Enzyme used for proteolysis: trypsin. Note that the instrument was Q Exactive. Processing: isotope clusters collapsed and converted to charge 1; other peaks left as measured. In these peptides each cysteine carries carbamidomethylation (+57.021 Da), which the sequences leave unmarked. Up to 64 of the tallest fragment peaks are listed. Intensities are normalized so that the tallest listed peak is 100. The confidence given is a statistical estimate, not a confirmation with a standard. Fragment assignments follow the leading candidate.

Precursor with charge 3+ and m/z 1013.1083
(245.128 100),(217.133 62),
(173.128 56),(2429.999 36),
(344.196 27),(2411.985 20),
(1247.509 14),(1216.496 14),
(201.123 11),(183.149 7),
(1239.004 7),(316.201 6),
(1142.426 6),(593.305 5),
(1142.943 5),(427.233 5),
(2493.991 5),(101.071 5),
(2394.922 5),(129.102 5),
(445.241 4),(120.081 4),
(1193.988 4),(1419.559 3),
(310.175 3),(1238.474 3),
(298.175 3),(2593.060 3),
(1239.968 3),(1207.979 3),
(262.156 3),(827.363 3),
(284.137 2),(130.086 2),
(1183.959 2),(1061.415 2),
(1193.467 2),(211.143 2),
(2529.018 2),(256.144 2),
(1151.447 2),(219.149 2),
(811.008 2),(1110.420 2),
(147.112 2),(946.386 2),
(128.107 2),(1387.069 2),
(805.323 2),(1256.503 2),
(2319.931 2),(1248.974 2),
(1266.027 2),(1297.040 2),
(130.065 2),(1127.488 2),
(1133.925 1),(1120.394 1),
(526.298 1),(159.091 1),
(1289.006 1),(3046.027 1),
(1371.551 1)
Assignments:
- 147.11: y(1) +K
- 310.18: y(2) +Y
- 593.31: y(4) +PW
- 1142.43: y(19)^2
- 2493.99: y(21) +PI
- 1247.51: y(21)^2
- 2593.06: y(22) +V
- 1297.04: y(22)^2
- 201.12: b(2) +TV
- 298.18: b(3) +P
- 445.24: b(4) +F
- 129.10: y(1)-H2O
- 130.09: y(1)-NH3
- 1061.42: y(17)-H2O^2
- 1133.93: y(19)-NH3^2
- 2430.00: y(21)-CH4SO
- 1239.00: y(21)-NH3^2
- 427.23: b(4)-H2O
- 526.30: b(5)-H2O
- 173.13: a(2)
- 344.20: VPF internal
- 120.08: imm F
- 159.09: imm W
Plausible peptides:
1. TVPFVPISGWNGDNM(+15.99)IEASTNCPWYK plus a calcium ion in place of two protons (+37.947 Da), site not determined	40%
2. none of these	60%